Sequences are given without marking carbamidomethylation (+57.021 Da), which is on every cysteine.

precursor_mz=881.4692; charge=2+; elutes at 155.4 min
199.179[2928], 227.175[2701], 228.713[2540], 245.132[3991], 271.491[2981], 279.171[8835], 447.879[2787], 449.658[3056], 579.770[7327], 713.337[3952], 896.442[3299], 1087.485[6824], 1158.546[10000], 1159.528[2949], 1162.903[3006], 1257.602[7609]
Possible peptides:
- MLLEDELQDAVLLLF (prob. 90%)
Mods: none | Elemental formula: C81H132N16O25S | Calculated monoisotopic mass: 1760.9270 Da | Mass error: -1.8 ppm | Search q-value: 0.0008 | Organism: Cricetulus griseus | Measured neutral mass: 1760.924 Da
Explained peaks:
199.179[2928] = internal LL-CO, 227.175[2701] = internal LL, 228.713[2540] = ?, 245.132[3991] = b2, 271.491[2981] = ?, 279.171[8835] = y2, 447.879[2787] = ?, 449.658[3056] = ?, 579.770[7327] = ?, 713.337[3952] = ?, 896.442[3299] = ?, 1087.485[6824] = b9, 1158.546[10000] = b10, 1159.528[2949] = ?, 1162.903[3006] = ?, 1257.602[7609] = b11

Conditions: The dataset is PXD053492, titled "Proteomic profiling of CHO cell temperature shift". The sample was obtained from Cricetulus griseus. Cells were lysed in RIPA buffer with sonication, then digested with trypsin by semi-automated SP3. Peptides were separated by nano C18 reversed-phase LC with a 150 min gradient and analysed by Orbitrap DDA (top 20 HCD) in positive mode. Recorded for this sample: strain: CHO-K1 (monoclonal antibody producing); material: cells; medium: SFM-II; treatment: temperature shift to 31 °C. The sample was digested using trypsin. Run on Orbitrap Eclipse, fragmented with HCD.